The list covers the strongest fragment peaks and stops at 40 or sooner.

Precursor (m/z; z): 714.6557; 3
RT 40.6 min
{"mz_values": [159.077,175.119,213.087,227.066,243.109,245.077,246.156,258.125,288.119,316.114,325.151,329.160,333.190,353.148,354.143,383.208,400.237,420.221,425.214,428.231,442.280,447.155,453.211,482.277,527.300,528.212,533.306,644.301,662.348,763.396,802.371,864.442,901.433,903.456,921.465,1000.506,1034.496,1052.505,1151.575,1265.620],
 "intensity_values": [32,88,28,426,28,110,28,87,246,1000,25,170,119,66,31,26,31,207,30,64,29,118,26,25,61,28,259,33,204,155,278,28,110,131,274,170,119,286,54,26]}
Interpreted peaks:
* 316.114 = b3
* 227.066 = b2-H2O
* 1052.505 = y10
* 921.465 = y9
* 533.306 = y5
* 288.119 = a3
* 420.221 = y4
* 662.348 = y6
* 763.396 = y7
* 903.456 = y9-H2O
* 333.190 = y3
* 1034.496 = y10-H2O
* 447.155 = b4
* 245.077 = b2
* 175.119 = y1
* 1151.575 = y11
* 159.077 = GT internal
* 864.442 = y8
* 243.109 = QN internal
* 246.156 = y2
* 1265.620 = y12
Putative peptide: [+42.0106]-SDAMSSQQNVMGTTEISSAR
Est. probability: 0.99
PTMs: acetylation on the N-terminus; Monoisotopic mass: 2140.9365 Da; Precursor error: +4.1 ppm; Measured neutral mass: 2140.945 Da; Stretches of unproven order: S1-D2, S5-Q8

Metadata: The biological material was derived from Homo sapiens. Frag. method: HCD.